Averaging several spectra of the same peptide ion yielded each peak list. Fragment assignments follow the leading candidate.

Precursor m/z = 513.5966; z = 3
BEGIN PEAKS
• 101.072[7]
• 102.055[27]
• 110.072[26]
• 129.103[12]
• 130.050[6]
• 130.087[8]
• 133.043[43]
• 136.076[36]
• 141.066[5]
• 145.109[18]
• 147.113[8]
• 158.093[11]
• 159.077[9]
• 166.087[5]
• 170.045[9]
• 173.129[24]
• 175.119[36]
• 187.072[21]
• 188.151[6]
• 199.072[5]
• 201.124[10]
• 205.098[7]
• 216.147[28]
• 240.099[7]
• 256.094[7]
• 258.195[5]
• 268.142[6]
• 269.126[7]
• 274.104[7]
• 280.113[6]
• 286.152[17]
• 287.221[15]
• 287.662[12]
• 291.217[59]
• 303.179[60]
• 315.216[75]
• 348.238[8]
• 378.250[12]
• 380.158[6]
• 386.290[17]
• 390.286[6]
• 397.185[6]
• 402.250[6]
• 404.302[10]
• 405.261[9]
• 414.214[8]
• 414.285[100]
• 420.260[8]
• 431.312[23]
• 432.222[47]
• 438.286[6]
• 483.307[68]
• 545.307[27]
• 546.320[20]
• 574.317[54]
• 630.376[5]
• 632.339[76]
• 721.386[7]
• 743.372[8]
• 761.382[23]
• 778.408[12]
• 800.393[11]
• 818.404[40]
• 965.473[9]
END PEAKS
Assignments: 175.119: y1 +R; 303.179: y2 +Q; 432.222: y3 +E; 545.307: y4 +L; 632.339: y5 +S; 761.382: y6 +E; 818.404: y7 +G; 965.473: y8 +F; 216.147: b1 +[iTRAQ4plex]-A; 315.216: b2 +V; 414.285: b3 +V; 574.317: b4 +C[Carbamidomethyl]; 721.386: b5 +F; 778.408: b6 +G; 158.093: y1-17; 286.152: y2-17; 414.214: y3-18; 743.372: y6-18; 800.393: y7-18; 188.151: a1; 287.221: a2; 386.290: a3; 546.320: a4; 159.077: int(GE-28); 173.129: int(SL-28); 187.072: int(GE); 201.124: int(SL); 205.098: int(FG); 256.094: int(GES-18); 274.104: int(GES); 101.072: imm(Q); 102.055: imm(E); 133.043: imm(C(cam)); 145.109: tag ion
Putative IDs: {"[iTRAQ4plex]-AVVC[Carbamidomethyl]FGESLEQR": "99%"}
Mods: an iTRAQ 4-plex tag on the N-terminus and carbamidomethylation on C4
Share of listed intensity explained: 69%
Bonds covered: 11 of 11
Source protein: Triosephosphate isomerase (TPI, Q7KQM0)

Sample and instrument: Sample species: Plasmodium falciparum. The fragments were produced by HCD.